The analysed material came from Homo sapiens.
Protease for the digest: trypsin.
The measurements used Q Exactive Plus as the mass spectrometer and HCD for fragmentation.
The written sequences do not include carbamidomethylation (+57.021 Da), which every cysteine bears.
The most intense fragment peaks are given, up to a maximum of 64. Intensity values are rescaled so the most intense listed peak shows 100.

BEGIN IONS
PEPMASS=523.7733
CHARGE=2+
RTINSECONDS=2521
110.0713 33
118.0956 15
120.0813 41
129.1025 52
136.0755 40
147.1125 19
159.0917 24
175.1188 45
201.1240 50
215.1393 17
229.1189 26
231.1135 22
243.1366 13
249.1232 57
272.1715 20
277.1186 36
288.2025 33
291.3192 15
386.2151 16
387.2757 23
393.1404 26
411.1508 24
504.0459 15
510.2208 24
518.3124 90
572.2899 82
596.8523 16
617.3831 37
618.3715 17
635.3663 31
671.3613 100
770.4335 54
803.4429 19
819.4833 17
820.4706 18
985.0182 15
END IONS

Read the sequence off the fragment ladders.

Precursor m/z 523.7733, charge 2+, neutral mass 1045.532 Da.

y series | from C-terminus | start H2O + H+ (19.018):
y1 175.1188: +156.1010 = R
y2 272.1715: +97.0527 = P
y3 386.2151: +114.0436 = N
y4 572.2899: +186.0748 = W
y5 671.3613: +99.0714 = V
y6 770.4335: +99.0722 = V
Going from the last y ion to the whole peptide (MH+): 276.11 = a gap that could be E + F

Putting the steps together: (276.11 Da)VVWNPR. This is not a full sequence.

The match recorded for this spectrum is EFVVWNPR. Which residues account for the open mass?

EF weighs 276.111, for the gap of 276.11.
Its calculated mass is 1045.535 Da, and the precursor gives 1045.532.

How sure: confident
Assigned peaks: 120.0813 imm(F); 159.0917 imm(W); 175.1188 y1; 249.1232 a2; 272.1715 y2; 277.1186 b2; 386.2151 y3; 572.2899 y4; 671.3613 y5; 770.4335 y6